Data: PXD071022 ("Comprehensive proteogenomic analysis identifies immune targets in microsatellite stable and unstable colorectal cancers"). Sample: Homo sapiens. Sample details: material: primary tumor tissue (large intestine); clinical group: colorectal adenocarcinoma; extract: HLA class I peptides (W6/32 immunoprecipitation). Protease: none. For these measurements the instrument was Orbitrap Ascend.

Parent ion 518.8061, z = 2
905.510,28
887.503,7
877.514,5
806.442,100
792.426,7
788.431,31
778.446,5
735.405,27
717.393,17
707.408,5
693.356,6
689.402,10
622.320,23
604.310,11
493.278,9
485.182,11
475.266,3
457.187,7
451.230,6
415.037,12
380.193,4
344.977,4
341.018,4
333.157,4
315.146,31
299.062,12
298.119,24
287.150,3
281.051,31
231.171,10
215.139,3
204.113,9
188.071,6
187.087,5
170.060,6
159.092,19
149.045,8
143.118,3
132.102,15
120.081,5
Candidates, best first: {"EIIHEIAVL": "55%", "EILHEIAVL": "40%"}
These differ only by I and L, which have the same mass.
Neutral mass: 1035.598 Da
Fragment matches under the best match: {"y1": 132.102, "y2": 231.171, "b4": 493.278, "b5": 622.320, "b6": 735.405, "b7": 806.442, "b8": 905.510, "b4-H2O": 475.266, "b5-H2O": 604.310, "b6-H2O": 717.393, "b7-H2O": 788.431, "b8-H2O": 887.503, "a2": 215.139, "a6": 707.408, "a7": 778.446, "a8": 877.514, "internal-IHE": 380.193, "internal-HEIA": 451.230}